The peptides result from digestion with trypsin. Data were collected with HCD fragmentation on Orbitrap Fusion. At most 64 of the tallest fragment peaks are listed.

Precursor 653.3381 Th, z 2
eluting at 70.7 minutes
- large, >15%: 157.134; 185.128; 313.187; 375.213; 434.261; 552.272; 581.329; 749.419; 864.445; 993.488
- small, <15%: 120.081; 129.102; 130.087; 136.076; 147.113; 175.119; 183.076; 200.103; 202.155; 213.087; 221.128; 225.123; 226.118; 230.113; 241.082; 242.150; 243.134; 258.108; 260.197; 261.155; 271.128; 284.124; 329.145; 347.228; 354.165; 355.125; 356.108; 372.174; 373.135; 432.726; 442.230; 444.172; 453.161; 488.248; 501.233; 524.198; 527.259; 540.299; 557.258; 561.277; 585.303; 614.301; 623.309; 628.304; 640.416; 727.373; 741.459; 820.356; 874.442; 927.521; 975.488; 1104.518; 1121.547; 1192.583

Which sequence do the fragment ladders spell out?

The neutral mass calculated from the precursor m/z 653.3381 and charge 2+ is 1304.662 Da.

With water plus a proton (19.018) as the starting point, the y ladder from the C-terminus reads:
y1 147.113: +128.095 = K
y2 260.197: +113.084 = L/I
y3 347.228: +87.031 = S
y4 434.261: +87.033 = S
y5 581.329: +147.068 = F
y7 749.419: +168.090 = a gap that may be A + P (this step gives no order)
y8 864.445: +115.026 = D
y9 993.488: +129.043 = E
y10 1121.547: +128.059 = Q
y11 1192.583: +71.036 = A
Subtract the last y ion from the whole peptide (MH+): 113.09 = L/I

b fragments, read from the N-terminus, starting with one proton (1.007):
b2 185.128: +184.121 = a gap that may be A + L/I (this step gives no order)
b3 313.187: +128.059 = Q
b4 442.230: +129.043 = E
b5 557.258: +115.028 = D

Combined: LAQED[gap 168.090]FSSLK. These steps give only the mass of each gap. L = Leu or Ile.

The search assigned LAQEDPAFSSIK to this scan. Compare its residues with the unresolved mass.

168.090 = PA (calculated 168.090)
The peptide's calculated mass is 1304.661 Da.

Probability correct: 99%
Fragment annotation:
mz,ion
120.081,immonium F
129.102,y1-H2O
130.087,y1-NH3
147.113,y1
157.134,a2
185.128,b2
200.103,internal AQ
213.087,internal DP
230.113,internal QE-CO
258.108,internal QE
260.197,y2
284.124,internal DPA
313.187,b3
329.145,internal AQE
347.228,y3
355.125,internal QED-H2O
373.135,internal QED
375.213,y7 2+
432.726,y8 2+
434.261,y4
442.230,b4
444.172,internal AQED
488.248,y9-H2O 2+
552.272,y10-H2O 2+
557.258,b5
561.277,y10 2+
581.329,y5
749.419,y7
864.445,y8
993.488,y9
1104.518,y10-NH3
1121.547,y10
1192.583,y11